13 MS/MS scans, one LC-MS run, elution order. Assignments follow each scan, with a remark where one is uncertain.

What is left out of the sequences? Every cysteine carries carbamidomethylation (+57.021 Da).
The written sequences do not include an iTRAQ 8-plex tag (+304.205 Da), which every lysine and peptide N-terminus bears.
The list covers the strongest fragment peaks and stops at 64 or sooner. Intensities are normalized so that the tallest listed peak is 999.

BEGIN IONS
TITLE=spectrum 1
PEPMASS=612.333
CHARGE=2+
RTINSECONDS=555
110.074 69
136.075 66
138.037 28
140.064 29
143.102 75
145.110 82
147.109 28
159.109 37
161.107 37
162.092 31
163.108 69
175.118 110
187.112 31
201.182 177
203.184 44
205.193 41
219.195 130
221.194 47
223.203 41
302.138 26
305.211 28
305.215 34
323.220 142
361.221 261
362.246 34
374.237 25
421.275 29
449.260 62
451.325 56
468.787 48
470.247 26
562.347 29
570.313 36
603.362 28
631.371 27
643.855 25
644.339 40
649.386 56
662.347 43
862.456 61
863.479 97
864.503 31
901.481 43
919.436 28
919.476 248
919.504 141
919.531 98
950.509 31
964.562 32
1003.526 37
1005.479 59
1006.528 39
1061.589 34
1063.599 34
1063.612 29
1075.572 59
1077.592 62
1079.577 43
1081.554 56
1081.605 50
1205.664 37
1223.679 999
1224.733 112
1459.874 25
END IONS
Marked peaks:
y1 175.118
y3 361.221
y6 662.347
y8 862.456
b2 449.260
b3 562.347
b4 649.386
b6 863.479
b7 950.509
y6-H2O 644.339
b4-H2O 631.371
a2 421.275
cleaved tag 305.211
Candidate: GSISVDSVR [secure, 99%]
Mods: only the fixed ones | Matched intensity: 19% | Residues the ladder does not order: V5-D6

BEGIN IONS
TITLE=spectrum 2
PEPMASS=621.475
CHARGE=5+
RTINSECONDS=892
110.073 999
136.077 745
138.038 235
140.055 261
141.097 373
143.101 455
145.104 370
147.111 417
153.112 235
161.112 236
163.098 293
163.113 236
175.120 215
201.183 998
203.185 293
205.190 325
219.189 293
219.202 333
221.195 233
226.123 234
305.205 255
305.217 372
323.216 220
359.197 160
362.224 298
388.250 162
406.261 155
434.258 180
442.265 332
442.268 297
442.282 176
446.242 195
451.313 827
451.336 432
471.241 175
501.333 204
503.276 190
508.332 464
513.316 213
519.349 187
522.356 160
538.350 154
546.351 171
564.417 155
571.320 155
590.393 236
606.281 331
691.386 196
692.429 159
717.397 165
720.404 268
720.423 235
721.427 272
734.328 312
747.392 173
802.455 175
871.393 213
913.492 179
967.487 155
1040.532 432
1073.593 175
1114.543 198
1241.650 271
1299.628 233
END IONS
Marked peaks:
y1 175.120
y3 359.197
y4 446.242
y6 734.328
y7 871.393
b1 442.268
b2 513.316
b6-H2O 967.487
b7-H2O 1114.543
immonium H 110.073
Candidate: HACPQSFTFAHDTPSLMHQCSSPR [probable, 90%]
Mods: only the fixed ones | Matched intensity: 16% | Organism: Arachis hypogaea | Residues the ladder does not order: C3-M17, Q19-C20, S22-P23

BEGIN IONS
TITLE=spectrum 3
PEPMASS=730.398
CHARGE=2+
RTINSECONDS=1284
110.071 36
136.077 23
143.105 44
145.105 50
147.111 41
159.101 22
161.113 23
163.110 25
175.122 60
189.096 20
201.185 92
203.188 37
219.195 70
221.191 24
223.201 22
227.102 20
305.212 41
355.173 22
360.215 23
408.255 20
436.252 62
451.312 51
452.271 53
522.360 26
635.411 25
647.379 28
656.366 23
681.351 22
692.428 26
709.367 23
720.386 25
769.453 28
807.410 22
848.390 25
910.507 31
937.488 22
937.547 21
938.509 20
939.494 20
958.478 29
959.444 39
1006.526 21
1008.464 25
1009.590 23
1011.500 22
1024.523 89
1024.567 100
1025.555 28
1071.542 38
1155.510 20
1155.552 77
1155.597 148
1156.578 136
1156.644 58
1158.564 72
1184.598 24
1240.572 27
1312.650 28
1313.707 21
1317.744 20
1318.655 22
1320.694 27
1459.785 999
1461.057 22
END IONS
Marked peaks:
y1 175.122
y9 1024.523
b1 436.252
b4 681.351
b6 958.478
b7 1071.542
y9-H2O 1006.526
a1 408.255
p 1459.785
immonium Y 136.077
cleaved tag 305.212
Candidate: MSTGYNILTR [probable, 90%]
Mods: only the fixed ones | Matched intensity: 42% | Organism: Arachis hypogaea | Residues the ladder does not order: S2-G4, Y5-N6, L8-T9

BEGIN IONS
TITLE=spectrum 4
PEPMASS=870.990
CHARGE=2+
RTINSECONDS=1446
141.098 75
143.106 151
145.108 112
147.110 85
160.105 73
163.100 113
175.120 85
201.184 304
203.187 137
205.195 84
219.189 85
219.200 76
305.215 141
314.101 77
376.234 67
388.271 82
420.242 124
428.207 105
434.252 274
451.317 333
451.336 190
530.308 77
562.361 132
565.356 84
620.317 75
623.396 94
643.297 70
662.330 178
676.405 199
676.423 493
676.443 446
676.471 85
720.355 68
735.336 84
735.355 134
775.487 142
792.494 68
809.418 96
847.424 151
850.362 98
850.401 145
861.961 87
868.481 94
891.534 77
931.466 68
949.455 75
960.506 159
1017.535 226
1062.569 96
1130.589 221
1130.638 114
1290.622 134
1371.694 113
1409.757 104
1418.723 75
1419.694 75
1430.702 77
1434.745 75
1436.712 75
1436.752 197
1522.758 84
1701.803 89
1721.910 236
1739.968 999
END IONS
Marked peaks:
y1 451.317
y2 565.356
y4 792.494
b1 434.252
b3 735.355
b4 850.401
b5 949.455
b8 1290.622
p-H2O++ 861.961
Candidate: EWDDVLNNK [probable, 90%]
Mods: only the fixed ones | Matched intensity: 14% | Residues the ladder does not order: W2-D3, L6-N7

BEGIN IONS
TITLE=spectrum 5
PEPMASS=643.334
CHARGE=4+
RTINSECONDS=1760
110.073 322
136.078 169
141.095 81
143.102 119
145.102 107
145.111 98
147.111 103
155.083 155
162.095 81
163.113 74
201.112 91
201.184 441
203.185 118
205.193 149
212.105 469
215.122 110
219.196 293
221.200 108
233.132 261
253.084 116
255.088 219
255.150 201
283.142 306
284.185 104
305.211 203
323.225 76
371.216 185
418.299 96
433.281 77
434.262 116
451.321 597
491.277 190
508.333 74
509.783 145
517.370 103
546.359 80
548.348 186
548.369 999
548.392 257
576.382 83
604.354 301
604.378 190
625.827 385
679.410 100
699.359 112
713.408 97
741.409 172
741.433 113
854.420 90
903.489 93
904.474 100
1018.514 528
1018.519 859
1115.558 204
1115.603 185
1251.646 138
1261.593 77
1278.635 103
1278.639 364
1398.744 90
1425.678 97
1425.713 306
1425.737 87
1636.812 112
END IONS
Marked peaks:
y1 451.321
y2 548.369
y3 679.410
b1 434.262
b2 491.277
b3 604.354
b4 741.409
b4++ 371.216
b5 904.474
b6 1018.519
b7 1115.558
b8 1278.639
b9 1425.713
b12 1636.812
b13++ 854.420
b8-NH3 1261.593
internal-PGGA 283.142
immonium H 110.073
immonium Y 136.078
cleaved tag 305.211
Candidate: EGLHYNPYFPGGAIAMPK [secure, 99%]
Mods: only the fixed ones | Matched intensity: 46% | Residues the ladder does not order: P10-G12, I14-A15

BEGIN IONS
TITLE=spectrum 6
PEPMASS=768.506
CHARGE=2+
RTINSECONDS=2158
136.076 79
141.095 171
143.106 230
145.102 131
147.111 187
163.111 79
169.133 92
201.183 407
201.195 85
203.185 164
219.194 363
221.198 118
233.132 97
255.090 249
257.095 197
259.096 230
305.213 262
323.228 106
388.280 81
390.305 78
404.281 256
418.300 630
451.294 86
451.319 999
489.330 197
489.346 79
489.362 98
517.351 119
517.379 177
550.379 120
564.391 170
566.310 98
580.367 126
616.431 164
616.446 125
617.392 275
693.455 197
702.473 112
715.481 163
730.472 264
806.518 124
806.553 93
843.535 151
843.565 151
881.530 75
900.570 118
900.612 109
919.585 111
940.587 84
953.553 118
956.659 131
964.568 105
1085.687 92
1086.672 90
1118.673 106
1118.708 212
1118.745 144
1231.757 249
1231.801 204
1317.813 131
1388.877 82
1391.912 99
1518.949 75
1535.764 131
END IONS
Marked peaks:
y1 451.319
y2 580.367
y3 693.455
y4 806.518
y7 1118.708
b1 418.300
b2 489.330
b3 617.392
b4 730.472
b5 843.565
b6 956.659
b7 1085.687
a1 390.305
cleaved tag 305.213
Candidate: LAQLLIEK [secure, 99%]
Mods: only the fixed ones | Matched intensity: 34% | Residues the ladder does not order: none

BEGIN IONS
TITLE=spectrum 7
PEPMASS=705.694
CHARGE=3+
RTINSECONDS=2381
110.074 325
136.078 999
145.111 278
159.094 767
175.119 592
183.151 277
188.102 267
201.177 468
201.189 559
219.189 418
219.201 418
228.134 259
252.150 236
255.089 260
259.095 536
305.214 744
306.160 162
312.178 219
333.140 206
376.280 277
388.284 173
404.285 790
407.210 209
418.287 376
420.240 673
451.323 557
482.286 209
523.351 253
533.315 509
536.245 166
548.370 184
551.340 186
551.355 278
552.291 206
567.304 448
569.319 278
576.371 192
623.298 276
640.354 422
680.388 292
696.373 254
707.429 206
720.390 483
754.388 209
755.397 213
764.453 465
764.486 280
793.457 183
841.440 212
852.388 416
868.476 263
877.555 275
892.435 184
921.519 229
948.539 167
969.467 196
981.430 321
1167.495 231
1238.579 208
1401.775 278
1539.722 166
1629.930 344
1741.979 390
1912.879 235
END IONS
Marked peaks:
y1 175.119
y2 306.160
y3 407.210
y4 536.245
y7 852.388
y8 981.430
y9 1167.495
b1 404.285
b2 551.355
b4 707.429
b5 764.453
b6 877.555
a1 376.280
a2 523.351
internal-GGL 228.134
immonium W 159.094
cleaved tag 305.214
Candidate: VFVGGLAWETQSETMR [secure, 99%]
Mods: only the fixed ones | Matched intensity: 30% | Residues the ladder does not order: V3-G4, T10-S12

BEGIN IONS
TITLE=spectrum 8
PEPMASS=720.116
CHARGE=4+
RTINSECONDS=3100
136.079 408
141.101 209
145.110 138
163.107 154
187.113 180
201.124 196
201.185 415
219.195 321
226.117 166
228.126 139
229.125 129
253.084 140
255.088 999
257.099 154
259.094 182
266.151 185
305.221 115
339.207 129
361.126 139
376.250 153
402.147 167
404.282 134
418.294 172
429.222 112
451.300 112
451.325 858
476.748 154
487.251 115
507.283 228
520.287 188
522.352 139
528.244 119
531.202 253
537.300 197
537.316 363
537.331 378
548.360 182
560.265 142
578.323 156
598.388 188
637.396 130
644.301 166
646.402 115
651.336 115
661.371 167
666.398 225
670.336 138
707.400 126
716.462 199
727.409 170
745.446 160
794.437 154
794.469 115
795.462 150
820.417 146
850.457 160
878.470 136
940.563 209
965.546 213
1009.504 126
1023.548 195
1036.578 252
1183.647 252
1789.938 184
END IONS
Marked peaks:
y1 451.325
y2 598.388
y3 745.446
b1 376.250
b2 507.283
b3 578.323
b7 1009.504
Candidate: AMALNM(+15.99)GMLASYDQSVEFFK [favoured, 80%]; alternatively AM(+15.99)ALNMGMLASYDQSVEFFK [outside chance, 10%]

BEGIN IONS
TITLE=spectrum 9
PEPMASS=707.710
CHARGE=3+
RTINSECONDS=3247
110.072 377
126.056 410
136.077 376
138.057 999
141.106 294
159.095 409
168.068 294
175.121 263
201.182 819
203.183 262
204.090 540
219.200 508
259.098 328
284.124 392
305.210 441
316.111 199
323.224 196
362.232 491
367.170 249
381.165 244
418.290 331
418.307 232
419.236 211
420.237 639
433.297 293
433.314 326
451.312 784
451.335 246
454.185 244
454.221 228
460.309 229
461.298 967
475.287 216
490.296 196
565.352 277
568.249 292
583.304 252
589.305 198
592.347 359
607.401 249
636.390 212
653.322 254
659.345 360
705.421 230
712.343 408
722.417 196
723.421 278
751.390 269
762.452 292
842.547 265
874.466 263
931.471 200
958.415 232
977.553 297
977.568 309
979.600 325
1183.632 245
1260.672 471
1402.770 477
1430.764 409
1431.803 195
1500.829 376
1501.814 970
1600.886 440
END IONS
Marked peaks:
y1 175.121
y7 842.547
y8 979.600
b1 420.237
b2 583.304
b3 712.343
b5 958.415
immonium H 110.072
immonium Y 136.077
Candidate: DYEMDAIHSLQLILR [probable, 90%]
Mods: only the fixed ones | Matched intensity: 14% | Residues the ladder does not order: M4-D5, A6-I7, S9-L14

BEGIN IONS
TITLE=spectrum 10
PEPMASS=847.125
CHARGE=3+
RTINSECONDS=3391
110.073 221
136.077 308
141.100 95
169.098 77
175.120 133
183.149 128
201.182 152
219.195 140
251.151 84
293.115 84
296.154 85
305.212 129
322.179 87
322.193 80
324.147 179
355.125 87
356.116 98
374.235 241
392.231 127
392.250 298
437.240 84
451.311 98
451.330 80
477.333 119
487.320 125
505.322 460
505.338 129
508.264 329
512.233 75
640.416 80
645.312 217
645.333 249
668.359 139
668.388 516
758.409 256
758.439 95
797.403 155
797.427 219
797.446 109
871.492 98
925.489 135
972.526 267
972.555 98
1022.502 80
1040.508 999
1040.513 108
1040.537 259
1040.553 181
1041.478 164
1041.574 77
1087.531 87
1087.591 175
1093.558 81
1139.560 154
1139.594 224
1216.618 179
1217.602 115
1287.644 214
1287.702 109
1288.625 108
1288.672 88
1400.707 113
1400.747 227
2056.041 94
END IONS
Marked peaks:
y1 175.120
y2 322.193
y3 508.264
y4 645.333
y5 758.409
y6 871.492
y7 972.555
y9 1216.618
y10 1287.644
y11 1400.747
b1 392.250
b2 505.322
b3 668.388
b4 797.427
b5 925.489
b6 1040.513
b7 1139.594
b2-H2O 487.320
b6-H2O 1022.502
a2 477.333
internal-LH 251.151
internal-YE 293.115
internal-HW 324.147
immonium H 110.073
immonium Y 136.077
cleaved tag 305.212
Candidate: SLYEQDVLAEDTILHWFR [secure, 99%]
Mods: only the fixed ones | Matched intensity: 48% | Residues the ladder does not order: E10-D11

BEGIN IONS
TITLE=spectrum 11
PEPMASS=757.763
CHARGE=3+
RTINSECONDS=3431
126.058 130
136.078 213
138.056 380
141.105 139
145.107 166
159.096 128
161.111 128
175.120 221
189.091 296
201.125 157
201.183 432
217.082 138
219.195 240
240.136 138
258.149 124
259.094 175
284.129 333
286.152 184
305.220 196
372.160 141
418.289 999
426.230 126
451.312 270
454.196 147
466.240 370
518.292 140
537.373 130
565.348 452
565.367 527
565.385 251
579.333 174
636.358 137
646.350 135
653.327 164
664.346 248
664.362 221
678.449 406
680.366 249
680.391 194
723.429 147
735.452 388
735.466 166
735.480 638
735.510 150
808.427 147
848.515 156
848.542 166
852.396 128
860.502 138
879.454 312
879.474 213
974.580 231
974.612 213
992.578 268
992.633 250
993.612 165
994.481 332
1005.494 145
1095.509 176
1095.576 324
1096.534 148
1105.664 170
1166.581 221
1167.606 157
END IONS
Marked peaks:
y1 175.120
y3 466.240
y4 579.333
y5 680.366
y6 808.427
y7 879.474
y8 994.481
y10 1166.581
b1 418.289
b2 565.367
b3 678.449
b4 735.466
b5 848.542
y2-NH3 286.152
b7-H2O 974.612
a2 537.373
immonium Y 136.078
Candidate: LFIGLSGLATDAQTLYQR [secure, 99%]
Mods: only the fixed ones | Matched intensity: 33% | Organism: Arachis hypogaea | Residues the ladder does not order: S6-L8, A9-T10, Y16-Q17

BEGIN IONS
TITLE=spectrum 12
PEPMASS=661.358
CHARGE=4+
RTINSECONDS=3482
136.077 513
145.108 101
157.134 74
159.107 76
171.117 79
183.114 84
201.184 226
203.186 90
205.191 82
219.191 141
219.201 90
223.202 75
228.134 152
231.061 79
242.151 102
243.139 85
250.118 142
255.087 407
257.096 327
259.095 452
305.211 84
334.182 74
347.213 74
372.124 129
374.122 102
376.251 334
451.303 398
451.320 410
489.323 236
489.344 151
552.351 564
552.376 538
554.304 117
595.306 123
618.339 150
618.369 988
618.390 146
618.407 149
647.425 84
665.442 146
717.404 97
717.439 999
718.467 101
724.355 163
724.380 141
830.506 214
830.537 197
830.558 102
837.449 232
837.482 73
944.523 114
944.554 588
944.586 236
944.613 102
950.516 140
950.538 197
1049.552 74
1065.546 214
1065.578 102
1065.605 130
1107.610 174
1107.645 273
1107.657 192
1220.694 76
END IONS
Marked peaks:
y1 451.320
y2 552.376
y3 665.442
b1 376.251
b2 489.344
b3 618.369
b4 717.439
b5 830.537
b6 944.586
b7 1107.645
y7-NH3 1049.552
internal-LGA 242.151
immonium Y 136.077
cleaved tag 305.211
Candidate: ALEVLNYLGALDDDGNLTK [secure, 99%]
Mods: only the fixed ones | Matched intensity: 38% | Residues the ladder does not order: L8-N16

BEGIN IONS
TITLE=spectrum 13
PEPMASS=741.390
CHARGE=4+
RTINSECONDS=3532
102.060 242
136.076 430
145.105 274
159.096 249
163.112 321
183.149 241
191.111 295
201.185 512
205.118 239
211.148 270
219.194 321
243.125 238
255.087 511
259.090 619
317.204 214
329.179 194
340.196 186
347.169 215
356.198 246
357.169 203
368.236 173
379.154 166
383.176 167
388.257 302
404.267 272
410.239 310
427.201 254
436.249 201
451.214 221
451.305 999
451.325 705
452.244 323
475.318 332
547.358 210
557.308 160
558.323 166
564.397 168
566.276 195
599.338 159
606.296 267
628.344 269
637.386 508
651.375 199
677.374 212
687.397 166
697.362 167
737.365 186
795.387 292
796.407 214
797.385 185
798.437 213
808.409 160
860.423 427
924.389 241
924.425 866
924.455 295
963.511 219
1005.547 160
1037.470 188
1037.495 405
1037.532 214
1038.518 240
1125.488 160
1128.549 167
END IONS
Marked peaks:
y1 451.325
y2 637.386
y15++ 963.511
b1 452.244
b4 795.387
b5 924.425
b6 1037.495
b5-CH4SO 860.423
Candidate: M(+15.99)LDDEIPLAQFAVAFEGASWK [probable, 90%]
Mods: oxidation on M1 | Matched intensity: 21% | Residues the ladder does not order: L2-D4, P7-S19

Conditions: The specimen is from Arachis hypogaea. Sample conditions: run type: fraction series; material: shell; extract: high-pH reversed-phase peptide fraction; itraq channels: mixed treatment conditions. The protease used was trypsin. Mass spectrometer used: TripleTOF 5600.